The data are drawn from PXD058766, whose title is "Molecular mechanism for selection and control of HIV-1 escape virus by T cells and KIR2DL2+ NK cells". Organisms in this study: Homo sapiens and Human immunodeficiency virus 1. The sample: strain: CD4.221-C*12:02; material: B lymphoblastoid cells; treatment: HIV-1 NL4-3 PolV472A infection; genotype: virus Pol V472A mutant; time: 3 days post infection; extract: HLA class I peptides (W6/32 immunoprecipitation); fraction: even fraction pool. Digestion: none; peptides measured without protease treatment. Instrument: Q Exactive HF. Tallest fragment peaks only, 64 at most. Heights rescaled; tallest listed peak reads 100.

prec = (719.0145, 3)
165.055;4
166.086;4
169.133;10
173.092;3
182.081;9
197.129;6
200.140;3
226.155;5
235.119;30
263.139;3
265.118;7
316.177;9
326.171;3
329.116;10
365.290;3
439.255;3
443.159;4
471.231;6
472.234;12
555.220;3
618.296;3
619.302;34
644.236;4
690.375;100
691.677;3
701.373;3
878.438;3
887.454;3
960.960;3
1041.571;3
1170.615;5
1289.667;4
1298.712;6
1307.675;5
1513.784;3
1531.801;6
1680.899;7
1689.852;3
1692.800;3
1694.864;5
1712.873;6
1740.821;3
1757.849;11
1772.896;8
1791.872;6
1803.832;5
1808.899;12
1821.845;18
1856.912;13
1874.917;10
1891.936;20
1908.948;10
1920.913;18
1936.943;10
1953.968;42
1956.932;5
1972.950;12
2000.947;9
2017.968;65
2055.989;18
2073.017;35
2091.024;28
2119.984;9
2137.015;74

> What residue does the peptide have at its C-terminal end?
Y = tyrosine.

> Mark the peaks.
y1+ 182.081
b2+ 235.119
y2-CH4SO+ 265.118
b3-H2O+ 316.177
int. PVE 326.171
y2+ 329.116
int. PVEL 439.255
y3+ 443.159
y15++ 960.960
b11-H2O+ 1289.667
b11+ 1307.675
b13-H2O+ 1531.801
y13+ 1692.800
b14-H2O+ 1694.864
b14+ 1712.873
y14-CH4SO+ 1757.849
y14-H2O+ 1803.832
b15-H2O+ 1808.899
y14+ 1821.845
y15-CH4SO+ 1856.912
y15+ 1920.913
y16-CH4SO+ 1953.968
b16-NH3+ 1956.932
y16-NH3+ 2000.947
y16+ 2017.968

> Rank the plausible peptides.
- HPVELLARDFEKNYNM[+15.9949]Y [99%]